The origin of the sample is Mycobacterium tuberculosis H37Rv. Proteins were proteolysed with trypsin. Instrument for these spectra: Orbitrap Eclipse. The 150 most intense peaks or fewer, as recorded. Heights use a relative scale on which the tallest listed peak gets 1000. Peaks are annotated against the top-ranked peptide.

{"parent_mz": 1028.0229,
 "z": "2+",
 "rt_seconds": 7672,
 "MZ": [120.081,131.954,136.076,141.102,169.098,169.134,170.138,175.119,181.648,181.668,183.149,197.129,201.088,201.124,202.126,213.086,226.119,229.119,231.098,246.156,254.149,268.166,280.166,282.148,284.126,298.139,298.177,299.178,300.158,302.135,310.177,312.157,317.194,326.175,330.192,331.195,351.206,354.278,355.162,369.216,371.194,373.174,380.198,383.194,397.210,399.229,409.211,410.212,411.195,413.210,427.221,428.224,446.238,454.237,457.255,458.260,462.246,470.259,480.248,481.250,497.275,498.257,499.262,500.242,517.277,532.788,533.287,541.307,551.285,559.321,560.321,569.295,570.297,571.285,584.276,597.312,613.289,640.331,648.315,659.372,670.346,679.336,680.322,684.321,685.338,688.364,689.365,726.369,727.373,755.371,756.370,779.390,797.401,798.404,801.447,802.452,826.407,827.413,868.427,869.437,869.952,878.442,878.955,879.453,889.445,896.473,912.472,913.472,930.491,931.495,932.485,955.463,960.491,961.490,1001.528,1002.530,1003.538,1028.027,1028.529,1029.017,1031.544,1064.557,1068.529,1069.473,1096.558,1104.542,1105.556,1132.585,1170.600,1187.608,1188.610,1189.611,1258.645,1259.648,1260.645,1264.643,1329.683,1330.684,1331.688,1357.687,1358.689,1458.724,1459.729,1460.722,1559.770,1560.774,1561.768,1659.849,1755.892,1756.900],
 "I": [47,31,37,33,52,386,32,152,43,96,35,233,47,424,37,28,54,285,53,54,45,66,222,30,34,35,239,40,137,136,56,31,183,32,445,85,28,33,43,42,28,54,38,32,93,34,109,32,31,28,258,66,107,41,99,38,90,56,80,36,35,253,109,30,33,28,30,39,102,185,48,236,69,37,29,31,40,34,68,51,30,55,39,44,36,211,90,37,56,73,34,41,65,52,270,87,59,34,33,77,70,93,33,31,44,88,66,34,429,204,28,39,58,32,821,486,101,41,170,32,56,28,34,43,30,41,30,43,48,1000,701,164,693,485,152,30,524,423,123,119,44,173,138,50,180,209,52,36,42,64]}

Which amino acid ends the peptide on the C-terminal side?
R, arginine.

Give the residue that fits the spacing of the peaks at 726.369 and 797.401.
The difference is 71.032, which corresponds to alanine (A), residue mass 71.037.

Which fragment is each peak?
AP-CO internal = 141.10, AP internal = 169.10, PV-CO internal = 169.13, PV-CO internal isotope = 170.14, y1+ = 175.12, PV internal = 197.13, EA internal = 201.09, a2+ = 201.12, a2+ isotope = 202.13, TE-H2O internal = 213.09, b2+ = 229.12, TE internal = 231.10, y2+ = 246.16, APV internal = 268.17, PVT-H2O internal = 280.17, b3-H2O+ = 282.15, TEA-H2O internal = 284.13, PVT internal = 298.18, PVT internal isotope = 299.18, b3+ = 300.16, TEA internal = 302.14, y3+ = 317.19, a4+ = 369.22, TEAA internal = 373.17, b4+ = 397.21, PVTE internal = 427.22, y4-H2O+ = 428.22, y4+ = 446.24, PVTEA internal = 498.26, PVTEA internal isotope = 499.26, y5-H2O+ = 541.31, y5+ = 559.32, y5+ isotope = 560.32, PVTEAA internal = 569.30, PVTEAA internal isotope = 570.30, y6+ = 688.36, y6+ isotope = 689.37, b7+ = 726.37, b8-H2O+ = 779.39, b8+ = 797.40, b8+ isotope = 798.40, y7+ = 801.45, y7+ isotope = 802.45, y8-H2O+ = 912.47, y8-H2O+ isotope = 913.47, y8+ = 930.49, y8+ isotope = 931.50, y9+ = 1001.53, y9+ isotope = 1002.53, y9+ 2nd isotope = 1003.54, p++ = 1028.03, y10+ = 1187.61, y10+ isotope = 1188.61, y10+ 2nd isotope = 1189.61, y11+ = 1258.65, y11+ isotope = 1259.65, y11+ 2nd isotope = 1260.65, y12+ = 1329.68, y12+ isotope = 1330.68, y12+ 2nd isotope = 1331.69, y13+ = 1458.72, y13+ isotope = 1459.73, y13+ 2nd isotope = 1460.72, y14+ = 1559.77, y14+ isotope = 1560.77, y14+ 2nd isotope = 1561.77, y16+ = 1755.89, y16+ isotope = 1756.90

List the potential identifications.
DLAPVTEAAWAEIELEAAR, confident, 99%

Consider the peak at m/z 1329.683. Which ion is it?
The peak at m/z 1329.683 comes from y12+, that is, the last 12 residues (AAWAEIELEAAR), charge 1+.